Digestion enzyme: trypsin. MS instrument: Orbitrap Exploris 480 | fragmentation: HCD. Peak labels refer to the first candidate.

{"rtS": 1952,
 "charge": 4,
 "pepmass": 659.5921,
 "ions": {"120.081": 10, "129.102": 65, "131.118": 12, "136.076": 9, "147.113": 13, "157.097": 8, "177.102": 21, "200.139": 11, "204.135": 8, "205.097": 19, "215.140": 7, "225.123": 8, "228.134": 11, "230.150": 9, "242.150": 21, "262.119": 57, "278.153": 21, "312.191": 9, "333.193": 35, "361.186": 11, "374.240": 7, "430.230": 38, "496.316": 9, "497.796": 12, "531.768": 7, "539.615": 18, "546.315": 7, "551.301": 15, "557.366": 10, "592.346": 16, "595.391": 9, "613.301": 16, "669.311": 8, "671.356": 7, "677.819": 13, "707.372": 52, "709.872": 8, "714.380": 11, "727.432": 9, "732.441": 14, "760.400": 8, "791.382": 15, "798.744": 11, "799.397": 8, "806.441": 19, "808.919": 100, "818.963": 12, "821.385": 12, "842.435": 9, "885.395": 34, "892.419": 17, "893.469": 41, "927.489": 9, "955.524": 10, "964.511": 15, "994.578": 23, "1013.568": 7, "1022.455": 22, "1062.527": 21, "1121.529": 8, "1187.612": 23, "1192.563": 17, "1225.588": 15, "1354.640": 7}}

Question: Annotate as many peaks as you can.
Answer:
m/z 147.113: y1 +K
m/z 278.153: y2 +M
m/z 821.385: y7
m/z 892.419: y8 +A
m/z 1062.527: y10 +GL
m/z 531.768: y10(2+)
m/z 1225.588: y11 +Y
m/z 613.301: y11(2+)
m/z 1354.640: y12 +E
m/z 677.819: y12(2+)
m/z 791.382: y14(2+) +NI
m/z 798.744: y23(3+)
m/z 242.150: b2 +IQ
m/z 714.380: b7
m/z 842.435: b9 +GA
m/z 955.524: b10 +L
m/z 129.102: y1-H2O
m/z 669.311: y12-NH3(2+)
m/z 225.123: b2-NH3
m/z 136.076: imm Y

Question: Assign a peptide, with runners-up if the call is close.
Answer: IQTGDKAGALVNIEYGLANAKDDMK (99%)
Looks chimeric with: GFGVPTLIAVHPENDPEGK, 3+, precursor 659.68. Ions: y2 204.135, b2 205.097, b3 262.119, b4 361.186, y4 430.230, y8 885.395, y9 1022.455, y10 1121.529, y11 1192.563